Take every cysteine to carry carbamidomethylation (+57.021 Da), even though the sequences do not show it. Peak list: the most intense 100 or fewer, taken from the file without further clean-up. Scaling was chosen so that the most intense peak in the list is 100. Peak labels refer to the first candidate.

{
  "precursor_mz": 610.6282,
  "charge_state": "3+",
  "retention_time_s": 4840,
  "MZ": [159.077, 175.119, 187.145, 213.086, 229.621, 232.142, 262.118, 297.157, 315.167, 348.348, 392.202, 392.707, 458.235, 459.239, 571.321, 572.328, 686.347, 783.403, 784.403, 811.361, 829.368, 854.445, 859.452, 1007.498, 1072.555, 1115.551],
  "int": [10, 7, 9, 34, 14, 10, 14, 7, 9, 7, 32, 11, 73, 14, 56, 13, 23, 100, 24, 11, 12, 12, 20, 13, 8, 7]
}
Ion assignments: y1 +R at 175.119, y2 +G at 232.142, y4 +PE at 458.235, y4^2 at 229.621, y5 +I at 571.321, y6 +D at 686.347, y7 +P at 783.403, y7^2 at 392.202, y8 +A at 854.445, y11 +GGF at 1115.551, b2 +SA at 159.077, b4 +VG at 315.167, b10 at 829.368, b4-H2O at 297.157, b10-H2O at 811.361, PD internal at 213.086, GGF internal at 262.118, y7^2 M+1 at 392.707, y4 M+1 at 459.239, y5 M+1 at 572.328, y7 M+1 at 784.403
Candidate: SAVGVGDEGGFAPDIPEGR
Confidence: secure, 99%
Other contenders: nothing close
Precursor mass error: +2.0 ppm
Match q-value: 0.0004
Order taken from the database: S1-A2, V3-G4, V5-E8, P16-E17

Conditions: Species in the dataset: Ramazzottius varieornatus and Hypsibius exemplaris. The digesting enzyme was trypsin. Instrument = Orbitrap Exploris 480; fragmentation = HCD.